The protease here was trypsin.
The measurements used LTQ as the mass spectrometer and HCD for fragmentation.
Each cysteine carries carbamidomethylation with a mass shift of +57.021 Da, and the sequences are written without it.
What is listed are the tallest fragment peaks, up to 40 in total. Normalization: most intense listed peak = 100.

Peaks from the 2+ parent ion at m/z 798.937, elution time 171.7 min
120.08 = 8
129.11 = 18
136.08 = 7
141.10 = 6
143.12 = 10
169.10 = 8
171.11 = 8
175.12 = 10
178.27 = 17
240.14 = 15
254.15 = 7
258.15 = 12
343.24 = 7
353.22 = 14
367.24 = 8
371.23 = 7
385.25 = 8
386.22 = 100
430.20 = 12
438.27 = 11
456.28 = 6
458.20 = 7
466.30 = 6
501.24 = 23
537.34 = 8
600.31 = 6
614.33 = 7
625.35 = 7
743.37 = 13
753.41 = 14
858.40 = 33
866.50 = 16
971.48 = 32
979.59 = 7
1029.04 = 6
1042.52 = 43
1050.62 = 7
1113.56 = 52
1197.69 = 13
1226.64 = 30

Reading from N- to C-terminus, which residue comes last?
Arginine, symbol R.

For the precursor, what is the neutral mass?
1595.859 Da [(m/z − 1.00728) × 2].

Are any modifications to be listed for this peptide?
No, none to report.

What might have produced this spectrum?
VASILAALDEIDPGGR, firm

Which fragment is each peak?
[(143.12, "a2"), (171.11, "b2"), (175.12, "y1"), (240.14, "b3-18"), (258.15, "b3"), (343.24, "a4"), (353.22, "b4-18"), (371.23, "b4"), (385.25, "ASIL internal"), (386.22, "y4"), (466.30, "b5-18"), (501.24, "y5"), (537.34, "b6-18"), (614.33, "y6"), (743.37, "y7"), (858.40, "y8"), (971.48, "y9"), (1042.52, "y10"), (1113.56, "y11"), (1226.64, "y12")]

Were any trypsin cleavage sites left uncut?
None present.

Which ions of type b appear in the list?
b2, b3 and b4.